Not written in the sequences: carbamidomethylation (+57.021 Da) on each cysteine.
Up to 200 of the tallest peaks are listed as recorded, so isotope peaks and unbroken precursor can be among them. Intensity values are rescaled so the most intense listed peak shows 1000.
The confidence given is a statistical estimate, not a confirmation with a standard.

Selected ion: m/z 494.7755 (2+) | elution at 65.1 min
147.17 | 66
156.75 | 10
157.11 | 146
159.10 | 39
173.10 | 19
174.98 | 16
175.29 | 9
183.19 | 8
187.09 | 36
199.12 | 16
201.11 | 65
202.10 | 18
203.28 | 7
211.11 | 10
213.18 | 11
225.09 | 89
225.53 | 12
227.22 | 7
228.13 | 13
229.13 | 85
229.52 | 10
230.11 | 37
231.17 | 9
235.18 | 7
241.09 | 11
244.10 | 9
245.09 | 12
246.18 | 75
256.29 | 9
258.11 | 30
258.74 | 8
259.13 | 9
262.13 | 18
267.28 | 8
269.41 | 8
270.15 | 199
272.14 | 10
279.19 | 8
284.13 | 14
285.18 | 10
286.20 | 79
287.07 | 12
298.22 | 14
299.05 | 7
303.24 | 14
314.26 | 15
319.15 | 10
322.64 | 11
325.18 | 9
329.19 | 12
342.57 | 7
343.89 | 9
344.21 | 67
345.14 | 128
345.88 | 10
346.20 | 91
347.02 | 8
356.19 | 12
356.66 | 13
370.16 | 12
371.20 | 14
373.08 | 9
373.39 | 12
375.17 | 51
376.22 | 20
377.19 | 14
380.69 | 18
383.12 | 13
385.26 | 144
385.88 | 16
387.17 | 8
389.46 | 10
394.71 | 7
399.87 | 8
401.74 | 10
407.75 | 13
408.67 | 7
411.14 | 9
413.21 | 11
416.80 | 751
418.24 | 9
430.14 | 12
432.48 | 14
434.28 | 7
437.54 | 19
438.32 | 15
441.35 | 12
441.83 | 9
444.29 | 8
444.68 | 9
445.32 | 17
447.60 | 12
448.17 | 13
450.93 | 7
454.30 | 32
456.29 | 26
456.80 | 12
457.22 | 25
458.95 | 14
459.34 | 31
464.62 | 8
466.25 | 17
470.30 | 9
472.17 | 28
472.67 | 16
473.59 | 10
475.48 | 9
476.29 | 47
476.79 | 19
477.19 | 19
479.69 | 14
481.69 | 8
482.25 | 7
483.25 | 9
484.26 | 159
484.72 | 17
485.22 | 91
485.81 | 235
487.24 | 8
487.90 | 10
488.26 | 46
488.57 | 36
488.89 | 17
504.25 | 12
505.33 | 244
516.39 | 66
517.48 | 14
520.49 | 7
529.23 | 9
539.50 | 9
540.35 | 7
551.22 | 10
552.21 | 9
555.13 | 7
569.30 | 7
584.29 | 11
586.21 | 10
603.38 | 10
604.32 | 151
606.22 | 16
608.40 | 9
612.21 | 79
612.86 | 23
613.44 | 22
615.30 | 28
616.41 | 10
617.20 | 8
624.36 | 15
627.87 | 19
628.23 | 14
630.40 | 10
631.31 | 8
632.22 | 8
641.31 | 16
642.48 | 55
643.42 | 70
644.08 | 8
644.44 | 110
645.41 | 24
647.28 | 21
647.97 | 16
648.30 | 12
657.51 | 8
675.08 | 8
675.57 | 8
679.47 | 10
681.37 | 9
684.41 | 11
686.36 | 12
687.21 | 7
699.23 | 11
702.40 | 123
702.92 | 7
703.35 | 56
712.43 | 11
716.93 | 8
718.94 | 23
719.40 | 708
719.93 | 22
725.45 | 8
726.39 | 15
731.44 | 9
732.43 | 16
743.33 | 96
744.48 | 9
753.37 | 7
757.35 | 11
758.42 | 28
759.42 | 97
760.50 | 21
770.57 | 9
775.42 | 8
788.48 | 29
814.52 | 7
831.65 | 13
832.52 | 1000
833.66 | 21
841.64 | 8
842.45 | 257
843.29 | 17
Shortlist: {"GVIDVCVVK": 0.99}
Modifications: only the fixed ones
Monoisotopic mass: 987.5423 Da
Bonds covered: 7 of 8
Assigned peaks: 832.52 y7, 416.80 y7 2+, 719.40 y6, 842.45 b8, 505.33 y4, 485.81 parent-H2O 2+, 270.15 b3, 484.26 b5, 604.32 y5, 157.11 b2, 385.26 b4, 345.14 y3, 702.40 y6-NH3, 644.44 b6, 743.33 b7, 229.13 y2-NH3, 246.18 y2, 147.17 y1, 488.26 y4-NH3, 456.29 a5, 645.41 b6 isotope, 833.66 y7 isotope, 843.29 b8 isotope, 744.48 b7 isotope

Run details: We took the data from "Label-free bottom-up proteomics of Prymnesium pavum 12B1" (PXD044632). Sample organism: Prymnesium parvum. Sample conditions: strain: 12B1; material: lyophilized cell pellet; extract: tryptic peptides (urea/SDS lysate). Proteins were proteolysed with trypsin. Fragmentation was carried out by CID, with Orbitrap Fusion as the instrument. Fragments were measured at unit resolution, so match them within 0.5 m/z.